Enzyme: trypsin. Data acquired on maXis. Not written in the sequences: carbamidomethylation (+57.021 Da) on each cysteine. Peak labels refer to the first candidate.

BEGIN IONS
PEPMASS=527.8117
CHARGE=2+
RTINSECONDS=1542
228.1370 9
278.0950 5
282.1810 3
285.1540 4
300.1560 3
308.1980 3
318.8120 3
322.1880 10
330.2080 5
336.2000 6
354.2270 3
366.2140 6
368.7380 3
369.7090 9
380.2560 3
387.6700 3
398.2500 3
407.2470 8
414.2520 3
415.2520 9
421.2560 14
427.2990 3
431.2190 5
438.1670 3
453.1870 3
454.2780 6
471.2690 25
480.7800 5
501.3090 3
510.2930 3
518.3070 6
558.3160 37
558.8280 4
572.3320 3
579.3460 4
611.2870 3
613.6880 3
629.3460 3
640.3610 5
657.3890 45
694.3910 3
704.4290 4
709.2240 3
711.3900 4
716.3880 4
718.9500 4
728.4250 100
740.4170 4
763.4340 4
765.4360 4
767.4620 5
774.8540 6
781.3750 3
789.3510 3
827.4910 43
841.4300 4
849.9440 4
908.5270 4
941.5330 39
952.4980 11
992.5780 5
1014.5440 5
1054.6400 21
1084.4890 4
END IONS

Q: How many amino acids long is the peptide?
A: Number of residues: 9.

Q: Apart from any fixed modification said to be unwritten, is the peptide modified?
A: No, none to report.

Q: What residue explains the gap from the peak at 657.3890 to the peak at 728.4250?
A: Difference 71.0360, in line with alanine (A) (residue mass 71.0371).

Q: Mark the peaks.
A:
728.4250 y_6
657.3890 y_5
827.4910 y_7
941.5330 y_8
558.3160 y_4
471.2690 y_8^2+
421.2560 y_3
322.1880 y_2
228.1370 b_2
640.3610 y_5-NH3
285.1540 int. NVA
711.3900 y_6-NH3
414.2520 y_7^2+

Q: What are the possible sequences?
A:
- INVAVHVFR: very strong, 99%

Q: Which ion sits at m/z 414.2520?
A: The peak at m/z 414.2520 is assigned to y_7^2+, which represents the last 7 residues (VAVHVFR), charge 2+.